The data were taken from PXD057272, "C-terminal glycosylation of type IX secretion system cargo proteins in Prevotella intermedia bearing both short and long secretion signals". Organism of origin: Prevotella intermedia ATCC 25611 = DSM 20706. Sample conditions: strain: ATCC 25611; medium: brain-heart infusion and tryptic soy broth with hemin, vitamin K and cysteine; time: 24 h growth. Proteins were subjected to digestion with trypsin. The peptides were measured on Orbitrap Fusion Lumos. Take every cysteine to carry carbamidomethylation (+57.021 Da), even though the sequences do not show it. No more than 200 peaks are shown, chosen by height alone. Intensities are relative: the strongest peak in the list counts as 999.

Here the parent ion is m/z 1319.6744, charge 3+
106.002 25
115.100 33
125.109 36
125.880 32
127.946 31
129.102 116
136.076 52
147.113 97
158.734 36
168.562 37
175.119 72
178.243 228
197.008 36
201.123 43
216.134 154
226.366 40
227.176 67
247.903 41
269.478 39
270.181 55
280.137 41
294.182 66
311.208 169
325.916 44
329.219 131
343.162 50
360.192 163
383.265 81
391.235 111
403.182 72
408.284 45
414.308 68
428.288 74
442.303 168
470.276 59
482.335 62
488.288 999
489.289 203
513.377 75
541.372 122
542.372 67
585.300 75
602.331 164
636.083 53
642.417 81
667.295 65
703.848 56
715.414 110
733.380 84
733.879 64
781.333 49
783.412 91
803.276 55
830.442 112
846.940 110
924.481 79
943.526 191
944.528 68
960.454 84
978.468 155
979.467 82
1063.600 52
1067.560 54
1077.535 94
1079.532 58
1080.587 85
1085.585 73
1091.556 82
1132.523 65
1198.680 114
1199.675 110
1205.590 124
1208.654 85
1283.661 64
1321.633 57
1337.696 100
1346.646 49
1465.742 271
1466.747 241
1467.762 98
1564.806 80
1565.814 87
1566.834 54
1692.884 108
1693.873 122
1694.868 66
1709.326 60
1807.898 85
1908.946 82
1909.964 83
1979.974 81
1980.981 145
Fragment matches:
147.113  y(1) +K
294.182  y(2) +F
391.235  y(3) +P
488.288  y(4) +P
602.331  y(5) +N
715.414  y(6) +I
830.442  y(7) +D
943.526  y(8) +L
1080.587  y(9) +H
1208.654  y(10) +Q
1337.696  y(11) +E
1465.742  y(13) +GA
733.380  y(13)^2
1564.806  y(14) +V
1692.884  y(16) +GA
846.940  y(16)^2
1807.898  y(17) +D
1908.946  y(18) +T
1979.974  y(19) +A
1198.680  b(13)
129.102  y(1)-H2O
470.276  y(4)-H2O
585.300  y(5)-NH3
924.481  b(19)-NH3^2
201.123  int(VT)
227.176  int(LI)
343.162  int(DIN)
403.182  int(SSID)
136.076  imm. Y
489.289  y(4) isotope
733.879  y(13)^2 isotope
944.528  y(8) isotope
1199.675  b(13) isotope
1466.747  y(13) isotope
1467.762  y(13) 2nd isotope
1565.814  y(14) isotope
1693.873  y(16) isotope
1694.868  y(16) 2nd isotope
1909.964  y(18) isotope
1980.981  y(19) isotope
What it could be:
#1 TKLIVTNGGSAGVSSIDYTIATDGAVGAEQHLDINPPFK (highly likely, 90%)
Mods: none
Molecular formula: C174H278N46O59
Matched intensity: 57%
Bonds covered: 18 of 38
Residues the ladder does not order: T1-V13, S14-I20, G24-A25, G27-A28